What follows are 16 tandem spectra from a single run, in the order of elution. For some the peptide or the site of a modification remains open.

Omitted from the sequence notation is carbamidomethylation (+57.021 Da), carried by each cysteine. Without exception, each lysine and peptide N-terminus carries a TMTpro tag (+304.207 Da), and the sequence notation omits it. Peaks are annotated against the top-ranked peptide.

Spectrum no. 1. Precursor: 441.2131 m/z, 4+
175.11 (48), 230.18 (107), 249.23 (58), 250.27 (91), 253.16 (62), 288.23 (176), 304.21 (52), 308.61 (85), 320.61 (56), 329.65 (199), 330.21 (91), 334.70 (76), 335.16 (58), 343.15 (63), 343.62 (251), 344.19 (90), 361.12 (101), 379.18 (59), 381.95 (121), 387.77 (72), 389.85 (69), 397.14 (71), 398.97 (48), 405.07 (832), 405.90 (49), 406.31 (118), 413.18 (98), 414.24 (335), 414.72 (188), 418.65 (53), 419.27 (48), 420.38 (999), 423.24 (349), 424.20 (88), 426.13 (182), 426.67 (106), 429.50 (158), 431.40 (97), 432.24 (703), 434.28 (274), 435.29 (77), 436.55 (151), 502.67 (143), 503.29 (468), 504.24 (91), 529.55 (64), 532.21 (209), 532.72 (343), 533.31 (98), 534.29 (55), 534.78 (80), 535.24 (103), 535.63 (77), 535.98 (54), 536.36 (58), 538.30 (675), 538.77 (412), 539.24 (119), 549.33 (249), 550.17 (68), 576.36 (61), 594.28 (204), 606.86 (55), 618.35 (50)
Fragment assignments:
y(1) +R	175.11
y(2) +W	361.12
y(3) +A	432.24
y(4) +A	503.29
y(5) +D	618.35
y(8)(2+) +DRD	502.67
y(9)(2+) +A	538.30
y(10)(2+) +H	606.86
y(10)(3+)	405.07
b(1) +E	434.28
b(2) +D	549.33
b(8)(3+)	420.38
y(3)-H2O	414.24
b(3)(2+) or b(6)(3+)	343.62
b(1)+i	435.29
y(4)+i	504.24
b(2)+i	550.17
Peptide: EDHADRDDAAWR with an M+1 precursor (confidence 0.99)
Theoretical neutral mass: 1759.8199 Da

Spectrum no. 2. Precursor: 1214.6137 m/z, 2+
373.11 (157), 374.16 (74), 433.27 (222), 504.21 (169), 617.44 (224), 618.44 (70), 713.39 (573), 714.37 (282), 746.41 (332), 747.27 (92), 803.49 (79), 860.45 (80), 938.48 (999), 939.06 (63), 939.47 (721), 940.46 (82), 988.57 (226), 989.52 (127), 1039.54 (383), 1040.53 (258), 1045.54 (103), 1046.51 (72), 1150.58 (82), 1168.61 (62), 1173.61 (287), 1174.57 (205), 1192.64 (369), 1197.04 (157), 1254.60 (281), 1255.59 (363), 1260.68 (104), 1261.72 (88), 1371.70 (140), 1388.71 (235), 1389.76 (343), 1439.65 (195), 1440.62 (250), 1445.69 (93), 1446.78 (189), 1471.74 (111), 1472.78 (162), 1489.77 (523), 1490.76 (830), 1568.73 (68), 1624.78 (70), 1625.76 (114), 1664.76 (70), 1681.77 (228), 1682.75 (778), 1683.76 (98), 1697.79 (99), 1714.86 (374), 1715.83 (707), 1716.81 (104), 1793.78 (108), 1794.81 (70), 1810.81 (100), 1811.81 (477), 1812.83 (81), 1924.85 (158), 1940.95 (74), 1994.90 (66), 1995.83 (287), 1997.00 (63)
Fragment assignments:
y(3) +TPR	373.11
y(6) +PQD	713.39
y(8) +PQ	938.48
y(9) +T	1039.54
y(11) +SQ	1254.60
y(13) +GQ	1439.65
y(15) +GQ	1624.78
y(16) +G	1681.77
y(17) +E	1810.81
y(19) +AI	1994.90
b(1) +Q	433.27
b(2) +A	504.21
b(3) +I	617.44
b(4) +E	746.41
b(5) +G	803.49
b(6) +G	860.45
b(7) +Q	988.57
b(8) +G	1045.54
b(9) +Q	1173.61
b(10) +S	1260.68
b(11) +Q	1388.71
b(12) +T	1489.77
b(14) +PQ	1714.86
b(15) +P	1811.81
y(10)-NH3	1150.58
y(16)-NH3	1664.76
y(17)-NH3	1793.78
b(11)-NH3	1371.70
b(12)-H2O	1471.74
b(12)-NH3	1472.78
b(13)-H2O	1568.73
b(14)-NH3	1697.79
b(3)+i	618.44
y(6)+i	714.37
b(4)+i	747.27
b(7)+i	989.52
y(9)+i	1040.53
b(8)+i	1046.51
b(9)+i	1174.57
b(10)+i	1261.72
b(15)+i	1812.83
Peptide: QAIEGGQGQSQTPQPQDTPR with an M+1 precursor (confidence 0.75); else QAIEGGQGQSQTPQ(+0.98)PQDTPR (confidence 0.20)
A deamidated peptide is hard to tell from a heavier isotope of the unmodified one.

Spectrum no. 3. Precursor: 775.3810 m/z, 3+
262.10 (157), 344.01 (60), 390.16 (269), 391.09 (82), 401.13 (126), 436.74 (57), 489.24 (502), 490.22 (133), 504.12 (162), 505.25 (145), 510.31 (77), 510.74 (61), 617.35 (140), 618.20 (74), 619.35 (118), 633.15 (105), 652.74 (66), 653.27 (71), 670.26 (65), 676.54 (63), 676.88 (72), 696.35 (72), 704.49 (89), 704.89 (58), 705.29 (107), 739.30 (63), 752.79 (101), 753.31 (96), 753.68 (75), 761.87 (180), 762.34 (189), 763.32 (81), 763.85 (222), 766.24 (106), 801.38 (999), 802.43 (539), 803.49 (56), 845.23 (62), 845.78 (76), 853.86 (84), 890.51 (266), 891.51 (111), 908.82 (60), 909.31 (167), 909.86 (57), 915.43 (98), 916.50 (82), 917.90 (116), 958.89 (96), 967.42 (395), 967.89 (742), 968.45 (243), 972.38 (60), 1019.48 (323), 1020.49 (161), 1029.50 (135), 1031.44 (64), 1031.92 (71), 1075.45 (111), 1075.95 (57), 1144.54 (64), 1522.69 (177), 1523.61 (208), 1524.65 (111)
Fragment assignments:
y(2) +SR	262.10
y(3) +Q	390.16
y(4) +V	489.24
y(5) +Q	617.35
y(7) +PS	801.38
y(7)(2+)	401.13
y(8) +N	915.43
y(9) +G	972.38
y(10) +G	1029.50
y(11) +D	1144.54
y(12)(2+) +C	653.27
b(3) +SIN	619.35
b(6) +GTL	890.51
b(7) +E	1019.48
b(7)(2+)	510.31
b(11)(2+)	705.29
b(12) +N	1522.69
b(12)(2+)	762.34
b(14)(2+) +PS	853.86
b(15)(2+) +Q	917.90
b(16)(2+) +V	967.89
b(17)(2+) +Q	1031.92
b(18)(2+) +S	1075.45
b(12)-H2O(2+)	752.79
b(15)-H2O(2+)	908.82
b(16)-H2O(2+) or b(16)-NH3(2+)	958.89
y(3)+i	391.09
y(4)+i	490.22
y(5)+i	618.20
y(7)+i	802.43
b(6)+i	891.51
b(7)+i	1020.49
b(12)+i	1523.61
Peptide: SINGTLECDGGNPSQVQSR with an M+1 precursor (confidence 0.99)
Theoretical neutral mass: 2322.1195 Da

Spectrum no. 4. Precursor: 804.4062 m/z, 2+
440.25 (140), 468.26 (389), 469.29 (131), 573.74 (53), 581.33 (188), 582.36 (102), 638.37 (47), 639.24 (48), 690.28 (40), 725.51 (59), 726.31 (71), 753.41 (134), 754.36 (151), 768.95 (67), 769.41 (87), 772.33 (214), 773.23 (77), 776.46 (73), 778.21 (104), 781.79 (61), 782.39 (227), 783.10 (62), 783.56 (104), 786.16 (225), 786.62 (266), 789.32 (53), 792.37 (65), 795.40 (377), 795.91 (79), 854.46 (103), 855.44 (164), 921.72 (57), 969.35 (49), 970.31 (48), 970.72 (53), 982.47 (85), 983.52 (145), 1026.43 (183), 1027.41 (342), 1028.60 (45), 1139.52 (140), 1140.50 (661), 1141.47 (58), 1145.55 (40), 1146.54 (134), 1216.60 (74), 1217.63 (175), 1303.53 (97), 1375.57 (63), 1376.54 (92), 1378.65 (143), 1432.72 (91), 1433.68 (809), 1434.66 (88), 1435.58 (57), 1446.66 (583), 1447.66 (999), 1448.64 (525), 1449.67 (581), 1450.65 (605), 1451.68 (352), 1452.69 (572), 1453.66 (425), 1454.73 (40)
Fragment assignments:
y(6)	753.41
y(8) +SE	969.35
y(9) +G	1026.43
y(10) +L	1139.52
b(1) +Y	468.26
b(2) +L	581.33
b(3) +G	638.37
b(4) +S	725.51
b(5) +E	854.46
b(6) +Q	982.47
b(7) +Y	1145.55
b(8) +A	1216.60
b(10) +TD	1432.72
a(1)	440.25
b(1)+i	469.29
Peptide: YLGSEQYATDR with an M+1 precursor (confidence 0.85)
Theoretical neutral mass: 1605.7959 Da

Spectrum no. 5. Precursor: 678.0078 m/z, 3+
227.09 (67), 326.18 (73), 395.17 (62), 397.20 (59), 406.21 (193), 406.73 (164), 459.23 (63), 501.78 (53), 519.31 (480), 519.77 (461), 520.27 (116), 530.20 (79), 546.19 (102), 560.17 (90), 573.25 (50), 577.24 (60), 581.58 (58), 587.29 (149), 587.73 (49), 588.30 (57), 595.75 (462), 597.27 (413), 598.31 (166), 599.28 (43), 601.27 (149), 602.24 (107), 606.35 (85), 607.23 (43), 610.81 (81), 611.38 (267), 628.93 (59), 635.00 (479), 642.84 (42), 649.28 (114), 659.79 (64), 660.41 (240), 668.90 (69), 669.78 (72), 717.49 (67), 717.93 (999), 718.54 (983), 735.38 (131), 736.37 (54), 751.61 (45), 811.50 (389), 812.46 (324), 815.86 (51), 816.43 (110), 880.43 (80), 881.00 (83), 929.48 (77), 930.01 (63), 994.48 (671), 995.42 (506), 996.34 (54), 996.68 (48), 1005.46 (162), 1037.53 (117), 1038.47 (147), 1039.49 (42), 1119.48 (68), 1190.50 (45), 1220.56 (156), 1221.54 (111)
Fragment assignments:
y(3) +FHR	459.23
y(4) +A	530.20
y(5) +A	601.27
y(7) +PL	811.50
y(9) +PE	1037.53
y(9)(2+)	519.31
y(10)(2+) +D	577.24
y(12)(2+) +SG	649.28
b(3) +EAT	606.35
b(4) +E	735.38
b(7) +SGD	994.48
b(8)(2+) +P	546.19
b(9) +E	1220.56
b(9)(2+)	610.81
b(12)(2+) +PLA	751.61
a(1) or y(7)(2+)	406.21
b(3)+i	607.23
b(4)+i	736.37
b(7)+i	995.42
b(9)+i	1221.54
Peptide: EATESGDPEPLAAFHR with an M+1 precursor (confidence 0.99)
Theoretical neutral mass: 2030.0030 Da

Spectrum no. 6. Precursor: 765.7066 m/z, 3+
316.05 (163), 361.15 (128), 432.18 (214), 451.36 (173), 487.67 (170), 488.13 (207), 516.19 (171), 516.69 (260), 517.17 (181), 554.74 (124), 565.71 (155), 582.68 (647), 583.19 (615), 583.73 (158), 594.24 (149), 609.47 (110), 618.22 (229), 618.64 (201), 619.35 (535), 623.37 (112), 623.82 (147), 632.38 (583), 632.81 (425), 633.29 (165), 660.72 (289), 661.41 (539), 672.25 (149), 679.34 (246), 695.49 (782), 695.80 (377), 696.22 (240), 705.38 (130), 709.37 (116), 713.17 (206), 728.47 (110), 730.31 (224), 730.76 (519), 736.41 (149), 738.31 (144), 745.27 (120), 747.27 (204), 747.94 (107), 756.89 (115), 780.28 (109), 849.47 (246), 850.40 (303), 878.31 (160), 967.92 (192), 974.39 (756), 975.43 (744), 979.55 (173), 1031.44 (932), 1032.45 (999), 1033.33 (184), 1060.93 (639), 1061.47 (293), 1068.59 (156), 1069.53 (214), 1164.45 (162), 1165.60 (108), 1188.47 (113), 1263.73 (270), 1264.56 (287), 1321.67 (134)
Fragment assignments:
y(2) +WR	361.15
y(3) +A	432.18
y(5) +GE	618.22
y(6) +S	705.38
y(9) +PDG	974.39
y(9)(2+)	487.67
y(10) +G	1031.44
y(10)(2+)	516.69
y(11)(2+) +V	565.71
y(12)(2+) +G	594.24
b(4)	679.34
b(5) +G	736.41
b(6) +I	849.47
b(9) +EEG	1164.45
b(10) +V	1263.73
b(10)(2+)	632.38
b(12)(2+) +GP	709.37
b(18)(2+)	967.92
b(19)(2+) +W	1060.93
y(7)-NH3	745.27
b(10)-H2O(2+)	623.37
b(9)+i	1165.60
Peptide: AM(+15.99)GVGIEEGVGPDGSGEAWR with an M+1 precursor (confidence 0.99)
Theoretical neutral mass: 2293.0970 Da

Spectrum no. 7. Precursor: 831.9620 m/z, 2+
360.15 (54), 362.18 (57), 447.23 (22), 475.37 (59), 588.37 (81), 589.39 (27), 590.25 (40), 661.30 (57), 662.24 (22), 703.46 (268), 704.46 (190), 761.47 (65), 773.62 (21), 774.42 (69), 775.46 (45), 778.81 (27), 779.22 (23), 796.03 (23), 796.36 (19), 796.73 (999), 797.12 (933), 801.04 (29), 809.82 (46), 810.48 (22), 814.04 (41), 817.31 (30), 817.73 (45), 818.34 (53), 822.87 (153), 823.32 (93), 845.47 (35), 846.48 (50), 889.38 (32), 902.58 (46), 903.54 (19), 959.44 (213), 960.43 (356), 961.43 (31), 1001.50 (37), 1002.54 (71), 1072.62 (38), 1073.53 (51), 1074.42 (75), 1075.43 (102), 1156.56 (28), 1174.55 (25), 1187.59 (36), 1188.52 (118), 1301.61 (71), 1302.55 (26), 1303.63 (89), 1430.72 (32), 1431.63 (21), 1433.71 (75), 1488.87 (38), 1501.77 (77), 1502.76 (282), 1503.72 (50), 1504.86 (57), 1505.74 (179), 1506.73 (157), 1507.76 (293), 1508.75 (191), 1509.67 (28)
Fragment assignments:
y(3) +QGR	360.15
y(5) +TE	590.25
y(6) +A	661.30
y(8) +GV	817.31
y(10) +AA	959.44
y(11) +D	1074.42
y(12) +L	1187.59
b(1) +G	362.18
b(2) +L	475.37
b(3) +L	588.37
b(4) +D	703.46
b(5) +A	774.42
b(6) +A	845.47
b(7) +G	902.58
b(8) +V	1001.50
b(9) +A	1072.62
b(12) +TEQ	1430.72
a(2)	447.23
p-NH3(2+)	823.32
b(3)+i	589.39
y(6)+i	662.24
b(5)+i	775.46
b(7)+i	903.54
b(12)+i	1431.63
Peptide: GLLDAAGVATEQGR with an M+1 precursor (confidence 0.99)
Theoretical neutral mass: 1660.9069 Da

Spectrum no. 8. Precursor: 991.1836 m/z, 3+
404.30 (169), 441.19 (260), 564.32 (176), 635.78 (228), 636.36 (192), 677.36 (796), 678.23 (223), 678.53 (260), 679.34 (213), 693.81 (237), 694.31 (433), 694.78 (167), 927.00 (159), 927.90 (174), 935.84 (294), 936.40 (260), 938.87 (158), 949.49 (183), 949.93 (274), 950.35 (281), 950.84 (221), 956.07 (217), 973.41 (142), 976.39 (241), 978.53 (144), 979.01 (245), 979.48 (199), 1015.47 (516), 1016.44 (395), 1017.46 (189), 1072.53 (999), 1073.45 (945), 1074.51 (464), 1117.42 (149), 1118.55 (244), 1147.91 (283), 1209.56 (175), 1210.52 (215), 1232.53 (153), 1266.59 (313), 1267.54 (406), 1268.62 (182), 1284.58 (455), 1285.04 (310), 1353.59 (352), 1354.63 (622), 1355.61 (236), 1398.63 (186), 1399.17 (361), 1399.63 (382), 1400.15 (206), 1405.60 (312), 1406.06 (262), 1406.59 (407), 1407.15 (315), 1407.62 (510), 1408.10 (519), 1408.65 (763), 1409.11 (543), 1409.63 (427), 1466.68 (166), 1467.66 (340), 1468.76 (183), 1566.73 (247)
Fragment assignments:
y(9)	1015.47
y(10) +G	1072.53
y(11) +H	1209.56
y(12) +G	1266.59
y(13) +S	1353.59
y(14) +L	1466.68
y(18)(2+)	927.00
b(1) +V	404.30
b(2) +C	564.32
b(7)	1117.42
b(15)(2+)	949.93
b(24)(2+)	1398.63
b(3) or y(13)(2+)	677.36
y(9)+i	1016.44
Peptide: VCLPLDDSTVVLSGHGPQTSIGQER with an M+2 precursor (confidence 0.90)
Theoretical neutral mass: 2968.5249 Da

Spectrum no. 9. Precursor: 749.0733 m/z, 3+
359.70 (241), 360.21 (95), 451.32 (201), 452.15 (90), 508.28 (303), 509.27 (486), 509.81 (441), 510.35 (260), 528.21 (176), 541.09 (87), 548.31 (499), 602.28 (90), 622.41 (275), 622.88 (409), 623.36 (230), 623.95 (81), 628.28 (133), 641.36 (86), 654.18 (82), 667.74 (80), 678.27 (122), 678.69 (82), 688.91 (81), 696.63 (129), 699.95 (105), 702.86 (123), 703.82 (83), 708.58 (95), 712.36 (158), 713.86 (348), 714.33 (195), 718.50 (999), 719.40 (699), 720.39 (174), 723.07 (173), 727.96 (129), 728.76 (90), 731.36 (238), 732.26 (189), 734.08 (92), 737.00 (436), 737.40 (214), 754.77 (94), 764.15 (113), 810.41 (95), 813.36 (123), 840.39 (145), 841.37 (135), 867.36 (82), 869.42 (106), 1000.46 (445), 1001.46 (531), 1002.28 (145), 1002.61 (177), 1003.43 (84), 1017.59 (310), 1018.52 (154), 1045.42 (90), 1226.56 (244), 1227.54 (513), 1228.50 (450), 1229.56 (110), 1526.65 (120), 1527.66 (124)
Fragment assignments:
y(1) +K	451.32
y(2) +G	508.28
y(4) +PL	718.50
y(4)(2+)	359.70
y(7) +PTT	1017.59
y(7)(2+)	509.27
y(9)(2+) +PE	622.41
y(10)(2+) +C	702.86
b(4)	840.39
b(5) +C	1000.46
b(7) +PE	1226.56
y(7)+i	1018.52
Peptide: FTTWCPEPTTPLGK with an M+2 precursor (confidence 0.99)
Theoretical neutral mass: 2242.1953 Da

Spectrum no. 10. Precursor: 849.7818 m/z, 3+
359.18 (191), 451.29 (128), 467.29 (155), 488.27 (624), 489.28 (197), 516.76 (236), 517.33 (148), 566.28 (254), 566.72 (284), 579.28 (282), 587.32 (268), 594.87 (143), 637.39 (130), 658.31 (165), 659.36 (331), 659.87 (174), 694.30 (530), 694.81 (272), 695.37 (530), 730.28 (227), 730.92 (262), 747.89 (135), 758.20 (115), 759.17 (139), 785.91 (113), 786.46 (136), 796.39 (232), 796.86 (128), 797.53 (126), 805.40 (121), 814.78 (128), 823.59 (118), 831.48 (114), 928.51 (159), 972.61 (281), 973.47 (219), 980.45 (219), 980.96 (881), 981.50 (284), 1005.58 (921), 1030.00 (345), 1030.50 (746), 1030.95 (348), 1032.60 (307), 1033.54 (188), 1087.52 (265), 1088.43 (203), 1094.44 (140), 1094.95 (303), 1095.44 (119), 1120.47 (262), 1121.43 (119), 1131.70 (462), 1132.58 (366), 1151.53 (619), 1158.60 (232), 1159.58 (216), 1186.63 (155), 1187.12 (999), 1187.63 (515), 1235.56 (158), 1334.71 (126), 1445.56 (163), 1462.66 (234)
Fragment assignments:
y(3) +LAR	359.18
y(4) +E	488.27
y(5) +V	587.32
y(6) +A	658.31
y(7) +Q	786.46
y(9) +GE	972.61
y(10) +D	1087.52
y(11) +A	1158.60
y(15)(2+)	758.20
y(18)(2+) +IEV	928.51
b(7)	1032.60
b(8) +V	1131.70
b(10)(2+) +GE	659.36
b(11)(2+) +A	694.81
b(17)(2+)	980.96
b(18)(2+) +V	1030.50
b(19)(2+) +E	1094.95
b(20)(2+) +L	1151.53
b(21)(2+) +A	1186.63
y(4)+i	489.28
y(9)+i	973.47
b(7)+i	1033.54
y(10)+i	1088.43
b(8)+i	1132.58
Peptide: SALDIEVVGEAADGEQAVELAR with an M+1 precursor (confidence 0.90)
Theoretical neutral mass: 2545.3196 Da

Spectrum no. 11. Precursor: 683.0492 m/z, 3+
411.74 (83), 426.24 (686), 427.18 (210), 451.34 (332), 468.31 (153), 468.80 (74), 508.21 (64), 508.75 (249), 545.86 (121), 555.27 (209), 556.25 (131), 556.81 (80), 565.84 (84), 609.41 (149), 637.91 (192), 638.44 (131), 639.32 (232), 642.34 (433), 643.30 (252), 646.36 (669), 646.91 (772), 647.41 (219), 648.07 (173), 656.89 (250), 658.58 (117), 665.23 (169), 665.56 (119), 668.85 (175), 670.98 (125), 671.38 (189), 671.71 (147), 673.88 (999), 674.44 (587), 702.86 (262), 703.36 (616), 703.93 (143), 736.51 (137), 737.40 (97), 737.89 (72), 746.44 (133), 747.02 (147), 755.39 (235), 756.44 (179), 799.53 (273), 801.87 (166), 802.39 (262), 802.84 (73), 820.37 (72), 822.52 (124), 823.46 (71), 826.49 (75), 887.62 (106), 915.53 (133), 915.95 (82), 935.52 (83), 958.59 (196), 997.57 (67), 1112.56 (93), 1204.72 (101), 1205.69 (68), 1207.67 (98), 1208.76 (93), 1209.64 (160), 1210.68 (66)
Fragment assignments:
y(4)	426.24
y(5) +E	555.27
y(6) +S	642.34
y(7) +I	755.39
y(8) +A	826.49
y(10) +GN	997.57
b(5)	822.52
b(6) +L	935.52
b(10)(2+)	646.36
b(11)(2+) +I	703.36
b(12)(2+) +S	746.44
y(4)+i	427.18
b(5)+i	823.46
Peptide: ALSVFLNGNAISEPGPR with an M+1 precursor (confidence 0.85)
Theoretical neutral mass: 2045.1230 Da

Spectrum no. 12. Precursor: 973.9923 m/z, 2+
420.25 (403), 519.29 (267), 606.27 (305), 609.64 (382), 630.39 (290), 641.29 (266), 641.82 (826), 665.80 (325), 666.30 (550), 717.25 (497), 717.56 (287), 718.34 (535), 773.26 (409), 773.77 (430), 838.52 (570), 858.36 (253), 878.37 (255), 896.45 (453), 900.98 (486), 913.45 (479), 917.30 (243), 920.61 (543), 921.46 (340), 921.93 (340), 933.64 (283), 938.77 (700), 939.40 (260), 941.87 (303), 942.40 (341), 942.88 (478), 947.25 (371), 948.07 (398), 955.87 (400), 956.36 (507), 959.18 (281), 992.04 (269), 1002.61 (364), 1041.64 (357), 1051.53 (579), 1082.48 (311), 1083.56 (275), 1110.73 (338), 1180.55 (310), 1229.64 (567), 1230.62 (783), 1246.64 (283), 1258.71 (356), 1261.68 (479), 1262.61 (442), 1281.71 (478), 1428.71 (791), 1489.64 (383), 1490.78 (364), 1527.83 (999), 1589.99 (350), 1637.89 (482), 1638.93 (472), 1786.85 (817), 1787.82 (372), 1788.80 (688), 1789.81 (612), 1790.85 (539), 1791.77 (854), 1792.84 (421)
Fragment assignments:
y(6)	718.34
y(8) +WF	1051.53
y(9) +E	1180.55
y(10) +T	1281.71
y(10)(2+)	641.29
y(11) +F	1428.71
y(12) +V	1527.83
b(1) +D	420.25
b(2) +V	519.29
b(3) +F	666.30
b(5) +TE	896.45
b(6) +W	1082.48
b(7) +F	1229.64
b(5)-H2O	878.37
Peptide: DVFTEWFPAN(+0.98)PYR (confidence 0.55)

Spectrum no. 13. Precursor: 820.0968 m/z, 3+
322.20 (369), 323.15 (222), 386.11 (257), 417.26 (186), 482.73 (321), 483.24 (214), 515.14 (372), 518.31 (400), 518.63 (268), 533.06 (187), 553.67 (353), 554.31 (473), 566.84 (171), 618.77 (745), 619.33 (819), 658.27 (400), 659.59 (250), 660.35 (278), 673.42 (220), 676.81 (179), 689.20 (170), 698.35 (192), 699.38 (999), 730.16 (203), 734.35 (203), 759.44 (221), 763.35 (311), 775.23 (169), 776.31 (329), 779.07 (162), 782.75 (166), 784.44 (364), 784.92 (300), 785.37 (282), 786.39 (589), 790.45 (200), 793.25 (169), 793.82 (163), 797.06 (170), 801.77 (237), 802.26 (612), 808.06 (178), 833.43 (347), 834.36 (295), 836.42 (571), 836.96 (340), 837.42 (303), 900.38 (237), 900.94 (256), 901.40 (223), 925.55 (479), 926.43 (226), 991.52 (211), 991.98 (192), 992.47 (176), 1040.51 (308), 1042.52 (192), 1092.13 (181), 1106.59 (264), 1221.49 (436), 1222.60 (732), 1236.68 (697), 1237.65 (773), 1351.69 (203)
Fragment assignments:
y(6)	658.27
y(9) +PAV	925.55
y(10) +D	1040.51
y(12) +PV	1236.68
y(12)(2+)	619.33
y(13) +D	1351.69
y(13)(2+)	676.81
b(3) +WDQ	734.35
b(4) +V	833.43
b(8)	1221.49
b(14)(2+)	900.94
b(7) or b(18)(2+)	1106.59
Peptide: WDQVMAADPVDPAVLADLAR with an M+1 precursor (confidence 0.90)
Theoretical neutral mass: 2456.2694 Da

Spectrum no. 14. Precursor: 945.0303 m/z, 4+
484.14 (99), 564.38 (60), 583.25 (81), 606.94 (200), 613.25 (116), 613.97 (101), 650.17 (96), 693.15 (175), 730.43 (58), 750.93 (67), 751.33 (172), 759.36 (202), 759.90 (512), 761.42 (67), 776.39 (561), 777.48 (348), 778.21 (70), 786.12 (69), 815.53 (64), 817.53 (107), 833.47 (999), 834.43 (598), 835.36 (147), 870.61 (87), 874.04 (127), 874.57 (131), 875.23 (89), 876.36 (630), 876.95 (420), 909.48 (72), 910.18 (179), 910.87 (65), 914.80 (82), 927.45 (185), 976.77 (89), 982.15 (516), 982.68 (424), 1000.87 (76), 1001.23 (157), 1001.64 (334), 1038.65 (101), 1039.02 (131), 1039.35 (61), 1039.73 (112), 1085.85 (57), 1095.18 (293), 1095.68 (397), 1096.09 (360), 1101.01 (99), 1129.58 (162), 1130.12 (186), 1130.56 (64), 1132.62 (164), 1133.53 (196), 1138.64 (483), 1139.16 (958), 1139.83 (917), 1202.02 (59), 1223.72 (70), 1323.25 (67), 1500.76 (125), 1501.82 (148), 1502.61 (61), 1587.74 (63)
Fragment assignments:
y(6)	776.39
y(7) +G	833.47
y(10) +DAL	1132.62
y(14)	1500.76
y(14)(2+)	750.93
y(15) +S	1587.74
b(11)(2+)	817.53
b(12)(2+) +I	874.04
b(13)(2+) +A	909.48
b(15)(2+) +EE	1039.02
b(16)(2+) +L	1095.18
b(17)(2+) +S	1139.16
b(21)(2+)	1323.25
y(6)-NH3	759.36
y(7)-H2O	815.53
y(6)+i	777.48
y(7)+i	834.43
Peptide: STAATGKPVVLIAEELSPATVDALGPDFEIR with an M+1 precursor (confidence 0.90)
Theoretical neutral mass: 3775.0905 Da

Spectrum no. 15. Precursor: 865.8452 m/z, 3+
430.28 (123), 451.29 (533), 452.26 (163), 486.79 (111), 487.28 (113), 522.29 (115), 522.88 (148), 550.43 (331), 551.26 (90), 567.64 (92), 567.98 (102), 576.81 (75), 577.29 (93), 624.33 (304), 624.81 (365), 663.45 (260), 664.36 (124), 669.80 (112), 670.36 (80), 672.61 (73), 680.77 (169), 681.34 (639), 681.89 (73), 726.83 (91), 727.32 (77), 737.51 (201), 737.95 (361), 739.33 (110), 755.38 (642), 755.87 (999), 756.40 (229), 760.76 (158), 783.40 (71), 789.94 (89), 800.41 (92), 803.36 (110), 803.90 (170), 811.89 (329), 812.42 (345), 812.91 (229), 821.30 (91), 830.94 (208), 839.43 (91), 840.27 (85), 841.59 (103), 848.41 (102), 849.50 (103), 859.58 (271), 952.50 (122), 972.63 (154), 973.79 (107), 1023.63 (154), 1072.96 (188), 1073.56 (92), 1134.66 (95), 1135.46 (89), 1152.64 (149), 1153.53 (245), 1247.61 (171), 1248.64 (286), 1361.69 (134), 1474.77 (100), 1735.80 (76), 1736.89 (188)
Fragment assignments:
y(1) +K	451.29
y(2) +V	550.43
y(3) +L	663.45
y(5) +PV	859.58
y(5)(2+)	430.28
y(6) +I	972.63
y(6)(2+)	486.79
b(6)	839.43
b(7) +L	952.50
b(8) +A	1023.63
b(9) +E	1152.64
b(9)(2+)	577.29
b(10)(2+) +W	669.80
b(11)(2+) +N	726.83
b(12)(2+) +G	755.87
b(13)(2+) +L	812.42
b(14) +I	1735.80
b(18)(2+)	1072.96
y(5)-H2O	841.59
b(9)-H2O	1134.66
b(9)-H2O(2+)	567.98
y(1)+i	452.26
y(2)+i	551.26
y(3)+i	664.36
y(6)+i	973.79
Peptide: GTFTGALAEWNGLIPVLVK with an M+1 precursor (confidence 0.95)
Theoretical neutral mass: 2593.5129 Da

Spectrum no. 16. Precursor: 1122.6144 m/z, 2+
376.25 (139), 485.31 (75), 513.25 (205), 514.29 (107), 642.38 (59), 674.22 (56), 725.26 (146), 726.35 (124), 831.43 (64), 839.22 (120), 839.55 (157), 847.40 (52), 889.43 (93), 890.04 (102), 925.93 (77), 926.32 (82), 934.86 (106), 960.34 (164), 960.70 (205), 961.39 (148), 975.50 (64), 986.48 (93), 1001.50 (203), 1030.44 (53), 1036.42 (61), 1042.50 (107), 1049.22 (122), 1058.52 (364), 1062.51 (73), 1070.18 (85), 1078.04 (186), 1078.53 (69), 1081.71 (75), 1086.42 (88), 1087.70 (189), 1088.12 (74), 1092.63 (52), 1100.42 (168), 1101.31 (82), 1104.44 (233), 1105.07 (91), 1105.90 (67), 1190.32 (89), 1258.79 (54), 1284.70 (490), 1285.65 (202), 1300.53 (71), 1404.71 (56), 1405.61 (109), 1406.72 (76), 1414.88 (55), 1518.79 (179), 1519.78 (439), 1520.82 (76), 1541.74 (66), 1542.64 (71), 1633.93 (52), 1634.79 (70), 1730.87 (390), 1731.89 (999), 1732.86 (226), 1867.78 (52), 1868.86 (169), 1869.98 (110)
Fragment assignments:
y(11)	1258.79
y(12) +F	1405.61
y(13) +I	1518.79
y(14) +D	1633.93
y(15) +P	1730.87
y(16) +H	1867.78
b(1) +A	376.25
b(2) +H	513.25
b(4) +PD	725.26
b(7) +IFN(+0.98)	1100.42
b(9) +SL	1300.53
b(11) +LQ	1541.74
a(2)	485.31
b(7)+i	1101.31
y(12)+i	1406.72
b(11)+i	1542.64
Peptide: AHPDIFN(+0.98)SLLQILEDGR with an M+1 precursor (confidence 0.40); else AHPDIFNSLLQ(+0.98)ILEDGR with an M+1 precursor (confidence 0.05)

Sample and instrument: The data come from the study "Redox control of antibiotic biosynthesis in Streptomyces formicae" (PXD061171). Organism: Streptomyces formicae. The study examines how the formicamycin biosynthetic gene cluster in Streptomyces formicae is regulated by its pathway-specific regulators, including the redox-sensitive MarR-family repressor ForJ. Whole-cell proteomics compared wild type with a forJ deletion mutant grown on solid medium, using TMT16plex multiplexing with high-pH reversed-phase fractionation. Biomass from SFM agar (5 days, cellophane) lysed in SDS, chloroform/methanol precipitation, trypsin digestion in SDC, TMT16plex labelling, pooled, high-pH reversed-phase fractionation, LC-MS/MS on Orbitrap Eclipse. Recorded for this sample: material: whole-cell biomass; medium: SFM agar; time: 5 days growth. Proteins were cut into peptides with trypsin. Spectra from Orbitrap Eclipse, fragmentation method CID. Fragment tolerance: 0.5 m/z.